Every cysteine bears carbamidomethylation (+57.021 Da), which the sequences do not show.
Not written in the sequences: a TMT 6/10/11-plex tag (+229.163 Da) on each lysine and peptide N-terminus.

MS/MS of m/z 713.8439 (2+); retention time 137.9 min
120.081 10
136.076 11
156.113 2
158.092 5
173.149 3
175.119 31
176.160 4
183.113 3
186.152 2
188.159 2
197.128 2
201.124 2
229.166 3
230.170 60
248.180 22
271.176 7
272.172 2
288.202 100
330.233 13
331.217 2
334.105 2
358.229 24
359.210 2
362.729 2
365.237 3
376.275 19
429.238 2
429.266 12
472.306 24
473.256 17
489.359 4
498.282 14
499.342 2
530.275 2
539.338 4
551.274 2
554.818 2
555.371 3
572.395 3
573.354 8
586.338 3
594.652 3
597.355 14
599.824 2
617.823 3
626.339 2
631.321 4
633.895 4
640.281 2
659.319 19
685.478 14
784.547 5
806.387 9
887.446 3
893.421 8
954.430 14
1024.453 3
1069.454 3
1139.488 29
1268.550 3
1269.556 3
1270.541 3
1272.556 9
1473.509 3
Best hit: QDGEFSMDLR
Reliability: 0.99
Close rivals: -
Explained intensity: 59%
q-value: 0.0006
Protein: Profilin-1 (PFN1, P07737)
Position in protein: 80-89
Taxon: Homo sapiens
Peaks accounted for:
| m/z | ion |
|---|---|
| 120.081 | imm(F) |
| 158.092 | y1-NH3 |
| 175.119 | y1 |
| 230.170 | tag ion |
| 271.176 | y2-NH3 |
| 288.202 | y2 |
| 330.233 | a1 |
| 334.105 | internal-SMD |
| 358.229 | b1 |
| 473.256 | b2 |
| 530.275 | b3 |
| 631.321 | a4 |
| 659.319 | b4 |
| 806.387 | b5 |
| 893.421 | b6 |
| 954.430 | y8 |
| 1024.453 | b7 |
| 1069.454 | y9 |
| 1139.488 | b8 |

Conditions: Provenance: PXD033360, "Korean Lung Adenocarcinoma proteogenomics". Species: Homo sapiens. Sample conditions: material: lung tissue; clinical group: never-smoker lung adenocarcinoma without EGFR or ALK alteration; extract: tryptic peptides, high-pH reversed-phase fraction, global proteome; fraction: 16. Digestion was done with trypsin. The instrument was Q Exactive, and the fragmentation method was HCD.